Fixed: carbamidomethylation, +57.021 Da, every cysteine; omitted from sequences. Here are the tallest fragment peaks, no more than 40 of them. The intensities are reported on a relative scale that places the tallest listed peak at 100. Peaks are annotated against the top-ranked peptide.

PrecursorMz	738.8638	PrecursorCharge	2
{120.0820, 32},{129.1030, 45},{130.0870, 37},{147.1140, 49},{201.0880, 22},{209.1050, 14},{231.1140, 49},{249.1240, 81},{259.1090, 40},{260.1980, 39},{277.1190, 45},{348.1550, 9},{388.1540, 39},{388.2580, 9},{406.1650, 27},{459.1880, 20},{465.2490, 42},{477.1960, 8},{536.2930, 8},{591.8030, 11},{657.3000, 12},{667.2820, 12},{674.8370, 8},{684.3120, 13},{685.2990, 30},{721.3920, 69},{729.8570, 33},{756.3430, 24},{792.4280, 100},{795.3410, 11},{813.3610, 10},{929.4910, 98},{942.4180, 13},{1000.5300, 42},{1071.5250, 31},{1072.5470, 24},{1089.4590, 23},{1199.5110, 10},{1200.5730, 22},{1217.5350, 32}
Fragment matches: imm(F) 120.0820 | y1-H2O+ 129.1030 | y1-NH3+ 130.0870 | y1+ 147.1140 | EA internal 201.0880 | AH internal 209.1050 | a2+ 249.1240 | b2-H2O+ 259.1090 | y2+ 260.1980 | b2+ 277.1190 | FEA internal 348.1550 | b3-H2O+ 388.1540 | y3+ 388.2580 | b3+ 406.1650 | b4-H2O+ 459.1880 | y8++ 465.2490 | b4+ 477.1960 | y10++ 536.2930 | y11-H2O++ 591.8030 | b12-NH3++ 657.3000 | b6-H2O+ 667.2820 | b6+ 685.2990 | y6+ 721.3920 | prec-H2O++ 729.8570 | b7+ 756.3430 | y7+ 792.4280 | b8-H2O+ 795.3410 | b8+ 813.3610 | y8+ 929.4910 | b9-H2O+ 942.4180 | y9+ 1000.5300 | b10+ 1089.4590 | b11-H2O+ 1199.5110 | b11+ 1217.5350
Ranking:
* EFEAAHAGFEQLK [0.99]
Elemental formula: C67H97N17O21; Calculated monoisotopic mass: 1475.7045 Da; Precursor mass error: +5.8 ppm; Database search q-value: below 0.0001; Precursor neutral mass: 1475.713 Da

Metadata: Material from Arabidopsis thaliana was analysed. Conditions of this sample: strain: Col-0; genotype: wild type; material: seedlings (cotyledons); treatment: lincomycin; time: 6 days after sowing; extract: soluble protein fraction. Protease used: trypsin. Data acquired on Q Exactive.